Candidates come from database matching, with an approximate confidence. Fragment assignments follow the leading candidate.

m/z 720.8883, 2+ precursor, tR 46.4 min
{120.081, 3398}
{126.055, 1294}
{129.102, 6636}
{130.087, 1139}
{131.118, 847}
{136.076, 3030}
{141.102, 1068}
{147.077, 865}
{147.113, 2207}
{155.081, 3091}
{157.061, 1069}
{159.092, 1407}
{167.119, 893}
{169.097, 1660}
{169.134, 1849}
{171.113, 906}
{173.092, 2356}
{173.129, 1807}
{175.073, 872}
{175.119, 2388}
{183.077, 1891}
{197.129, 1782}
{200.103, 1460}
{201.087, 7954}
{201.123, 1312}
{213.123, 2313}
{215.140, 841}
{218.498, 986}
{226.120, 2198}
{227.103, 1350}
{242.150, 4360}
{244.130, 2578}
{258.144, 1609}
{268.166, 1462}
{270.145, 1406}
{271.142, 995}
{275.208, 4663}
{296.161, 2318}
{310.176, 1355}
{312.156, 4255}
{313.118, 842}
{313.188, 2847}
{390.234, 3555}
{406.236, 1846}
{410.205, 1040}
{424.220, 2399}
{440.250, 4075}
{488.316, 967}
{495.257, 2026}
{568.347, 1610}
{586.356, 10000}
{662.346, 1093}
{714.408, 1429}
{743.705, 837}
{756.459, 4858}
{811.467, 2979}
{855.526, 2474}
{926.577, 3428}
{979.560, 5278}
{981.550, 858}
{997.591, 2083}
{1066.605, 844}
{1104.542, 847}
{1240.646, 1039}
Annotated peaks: y9 at 979.560; y7 at 811.467; y1 at 175.119; y7++ at 406.236; a2 at 173.129; y6 at 714.408; b3-H2O at 270.145; b2 at 201.123; y12 at 1240.646; y4 at 488.316; y10 at 1066.605
Possible identities:
#1 ISSSSPAPPELSIR (confidence 0.90)
Molecular formula: C62H105N17O22 | Explained intensity: 15% | Precursor neutral mass: 1439.762 Da

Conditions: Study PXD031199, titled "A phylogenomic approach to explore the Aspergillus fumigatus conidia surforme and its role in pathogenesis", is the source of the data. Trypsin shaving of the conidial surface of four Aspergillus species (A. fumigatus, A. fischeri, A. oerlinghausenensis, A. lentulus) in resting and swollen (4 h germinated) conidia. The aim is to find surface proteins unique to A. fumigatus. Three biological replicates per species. Conditions of this sample: material: conidial surface peptides (trypsin shaving); medium: potato dextrose agar. The proteins underwent trypsin digestion. These spectra were measured on Q Exactive HF.